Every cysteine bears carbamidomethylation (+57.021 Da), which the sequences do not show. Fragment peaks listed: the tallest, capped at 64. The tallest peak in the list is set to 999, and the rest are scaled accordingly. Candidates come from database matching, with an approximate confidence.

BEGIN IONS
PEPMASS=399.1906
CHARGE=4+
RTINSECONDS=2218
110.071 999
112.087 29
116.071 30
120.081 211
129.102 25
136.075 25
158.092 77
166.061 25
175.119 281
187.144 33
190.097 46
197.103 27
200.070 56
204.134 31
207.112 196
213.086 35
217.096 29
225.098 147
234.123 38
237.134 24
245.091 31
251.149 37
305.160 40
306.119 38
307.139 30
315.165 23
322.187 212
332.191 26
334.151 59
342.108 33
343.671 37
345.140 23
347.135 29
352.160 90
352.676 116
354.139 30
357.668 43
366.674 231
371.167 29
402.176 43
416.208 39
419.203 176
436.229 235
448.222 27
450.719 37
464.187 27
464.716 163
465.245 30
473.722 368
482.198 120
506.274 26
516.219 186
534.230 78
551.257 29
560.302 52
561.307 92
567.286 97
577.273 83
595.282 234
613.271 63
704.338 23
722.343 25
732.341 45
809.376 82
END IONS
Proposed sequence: HSEQIHVDPDNFR [near certain, 99%]
PTMs: none | Chemical formula: C68H100N22O23 | Precursor error: +0.1 ppm | Residues the ladder does not order: H1-S2
Peak assignments: 175.119 is y1+, 322.187 is y2+, 436.229 is y3+, 551.257 is y4+, 225.098 is b2+, 354.139 is b3+, 482.198 is b4+, 595.282 is b5+, 732.341 is b6+, 366.674 is b6++, 416.208 is b7++, 473.722 is b8++, 158.092 is y1-NH3+, 305.160 is y2-NH3+, 419.203 is y3-NH3+, 534.230 is y4-NH3+, 464.187 is b4-H2O+, 577.273 is b5-H2O+, 357.668 is b6-H2O++, 464.716 is b8-H2O++, 197.103 is a2+, 567.286 is a5+, 213.086 is internal DP, 237.134 is internal HV, 251.149 is internal IH, 345.140 is internal SEQ, 352.160 is internal HVD, 465.245 is internal IHVD, 110.071 is imm. H, 112.087 is imm. R-NH3, 120.081 is imm. F

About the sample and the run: The sample under study is from Sparus aurata. Conditions of this sample: material: liver; trial: overcrowding; time: 54 days. Proteolysis was carried out with trypsin. The data come from Q Exactive.